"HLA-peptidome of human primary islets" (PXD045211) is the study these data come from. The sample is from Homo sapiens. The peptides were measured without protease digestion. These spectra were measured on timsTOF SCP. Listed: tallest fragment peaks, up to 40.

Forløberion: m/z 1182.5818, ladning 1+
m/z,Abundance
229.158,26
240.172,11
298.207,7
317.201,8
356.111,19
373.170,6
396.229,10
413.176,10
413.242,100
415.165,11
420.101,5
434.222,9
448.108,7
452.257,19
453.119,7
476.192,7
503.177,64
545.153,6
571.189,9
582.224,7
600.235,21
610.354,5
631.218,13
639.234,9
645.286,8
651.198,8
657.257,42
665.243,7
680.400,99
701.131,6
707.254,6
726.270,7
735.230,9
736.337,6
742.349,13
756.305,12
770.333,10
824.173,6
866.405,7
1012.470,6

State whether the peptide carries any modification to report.
Yes, the peptide has cyclisation to pyroglutamate on the N-terminus.

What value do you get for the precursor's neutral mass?
It comes to 1181.575 Da, via (m/z − 1.00728) × 1.

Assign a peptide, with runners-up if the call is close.
(pyro)-QDEFPGIPSPL
Conf.: secure

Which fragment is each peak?
413.242 is y4, 680.400 is y7, 503.177 is b4, 657.257 is b6, 229.158 is y2, 600.235 is b5, 356.111 is b3, 452.257 is int. PGIPS, 742.349 is a7, 770.333 is b7, 639.234 is b6-H2O, 582.224 is b5-H2O